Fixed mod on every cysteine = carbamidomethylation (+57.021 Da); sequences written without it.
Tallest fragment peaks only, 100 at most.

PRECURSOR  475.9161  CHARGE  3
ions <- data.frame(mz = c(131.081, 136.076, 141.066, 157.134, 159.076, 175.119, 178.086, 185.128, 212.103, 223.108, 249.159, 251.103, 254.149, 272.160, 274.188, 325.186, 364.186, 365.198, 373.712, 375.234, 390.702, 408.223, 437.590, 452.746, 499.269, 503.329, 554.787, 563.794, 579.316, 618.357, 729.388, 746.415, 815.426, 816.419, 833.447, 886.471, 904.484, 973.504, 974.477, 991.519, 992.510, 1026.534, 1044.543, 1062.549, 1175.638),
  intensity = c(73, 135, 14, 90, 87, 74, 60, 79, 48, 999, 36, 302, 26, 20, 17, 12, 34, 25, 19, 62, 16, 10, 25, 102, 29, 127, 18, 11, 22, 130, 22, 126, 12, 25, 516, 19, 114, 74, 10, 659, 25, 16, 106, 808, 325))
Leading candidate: SYIASASQDKTVR (confidence 99%)
Modified residues: none
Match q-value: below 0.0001
Source protein: Protein transport protein SEC13 (SMACR_00646, A0A8S8ZSZ9)
Protein positions: 229-241
Stretches of unproven order: S1-Y2
Identified fragments: 131.081: internal AS-CO, 136.076: immonium Y, 141.066: internal AS-H2O, 157.134: internal IA-CO, 159.076: internal AS, 175.119: y1, 185.128: internal IA, 223.108: a2, 251.103: b2, 254.149: internal IAS-H2O, 272.160: internal IAS, 274.188: y2, 364.186: b3, 365.198: y6-NH3++, 373.712: y6++, 375.234: y3, 408.223: y7-H2O++, 452.746: y8++, 503.329: y4, 579.316: y11-H2O++, 618.357: y5, 729.388: y6-NH3, 746.415: y6, 816.419: y7-NH3, 833.447: y7, 886.471: y8-H2O, 904.484: y8, 973.504: y9-H2O, 991.519: y9, 1044.543: y10-H2O, 1062.549: y10, 1175.638: y11

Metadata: Species sampled: Sordaria macrospora. Cleaved with trypsin.